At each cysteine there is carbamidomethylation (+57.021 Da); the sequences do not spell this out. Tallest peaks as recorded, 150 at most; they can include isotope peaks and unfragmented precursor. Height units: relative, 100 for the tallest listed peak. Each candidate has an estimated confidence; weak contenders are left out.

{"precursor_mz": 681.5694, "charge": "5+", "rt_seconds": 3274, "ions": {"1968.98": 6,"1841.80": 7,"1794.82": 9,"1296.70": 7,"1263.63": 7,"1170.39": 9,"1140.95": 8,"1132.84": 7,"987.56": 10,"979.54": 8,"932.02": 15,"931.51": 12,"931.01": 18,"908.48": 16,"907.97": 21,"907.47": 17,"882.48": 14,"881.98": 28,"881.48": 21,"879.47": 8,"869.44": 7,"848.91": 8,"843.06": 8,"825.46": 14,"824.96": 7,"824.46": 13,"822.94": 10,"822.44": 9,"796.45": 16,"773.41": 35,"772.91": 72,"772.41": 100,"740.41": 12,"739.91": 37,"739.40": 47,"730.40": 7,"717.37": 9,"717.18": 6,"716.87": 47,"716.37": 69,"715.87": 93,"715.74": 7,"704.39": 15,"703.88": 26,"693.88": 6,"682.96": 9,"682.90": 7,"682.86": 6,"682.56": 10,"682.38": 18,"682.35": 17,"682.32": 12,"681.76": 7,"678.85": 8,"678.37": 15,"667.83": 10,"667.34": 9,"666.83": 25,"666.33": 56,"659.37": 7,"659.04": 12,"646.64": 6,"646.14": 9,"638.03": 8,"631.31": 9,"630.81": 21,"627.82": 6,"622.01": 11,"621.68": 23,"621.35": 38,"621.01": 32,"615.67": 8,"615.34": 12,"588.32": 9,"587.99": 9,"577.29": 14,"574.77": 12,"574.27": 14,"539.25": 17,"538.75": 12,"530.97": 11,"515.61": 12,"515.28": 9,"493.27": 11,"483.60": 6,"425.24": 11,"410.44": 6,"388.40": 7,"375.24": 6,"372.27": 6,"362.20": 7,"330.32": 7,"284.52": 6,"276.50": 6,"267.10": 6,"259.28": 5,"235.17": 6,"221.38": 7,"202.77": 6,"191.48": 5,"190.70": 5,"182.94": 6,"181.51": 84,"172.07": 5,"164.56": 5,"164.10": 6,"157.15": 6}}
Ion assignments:
362.20 → y4+
538.75 → y11++
574.27 → y12++
630.81 → y13++
666.33 → y14++
715.87 → y15++
772.41 → y16++
515.28 → y16+++
907.47 → y19++
703.88 → b13++
739.40 → b14++
493.27 → b14+++
530.97 → b15+++
824.46 → b16++
881.48 → b17++
587.99 → b17+++
931.01 → b18++
621.01 → b18+++
987.56 → b19++
730.40 → b14-H2O++
172.07 → int. GN
515.61 → y16+++ M+1
574.77 → y12++ M+1
588.32 → b17+++ M+1
621.35 → b18+++ M+1
621.68 → b18+++ M+2
622.01 → b18+++ M+3
631.31 → y13++ M+1
666.83 → y14++ M+1
667.34 → y14++ M+2
667.83 → y14++ M+3
704.39 → b13++ M+1
716.37 → y15++ M+1
716.87 → y15++ M+2
717.37 → y15++ M+3
739.91 → b14++ M+1
740.41 → b14++ M+2
772.91 → y16++ M+1
773.41 → y16++ M+2
824.96 → b16++ M+1
881.98 → b17++ M+1
882.48 → b17++ M+2
907.97 → y19++ M+1
908.48 → y19++ M+2
931.51 → b18++ M+1
932.02 → b18++ M+2
Peptide candidates:
  ELKEATHINSGLLALGNVIVALAGEDRGAEGSAK: strong, 90%
Mass error: -0.0 ppm
Explained intensity: 65%
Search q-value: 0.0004
Precursor neutral mass: 3402.811 Da

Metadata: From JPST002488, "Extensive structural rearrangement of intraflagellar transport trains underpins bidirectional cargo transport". The sample was sourced from Chlamydomonas reinhardtii. Recorded for this sample: strain: CC-4422 (dhc1b-3, mt+); genotype: dhc1b-3 temperature-sensitive dynein-2 heavy chain mutant; material: cilia; treatment: 34 °C for 10 hours, in situ DSSO cross-linking; medium: Tris-acetate-phosphate (TAP); extract: DSSO cross-linked peptides, size exclusion chromatography fraction; fraction: SEC A4. The digesting enzyme was trypsin. For these measurements the instrument was Orbitrap Eclipse.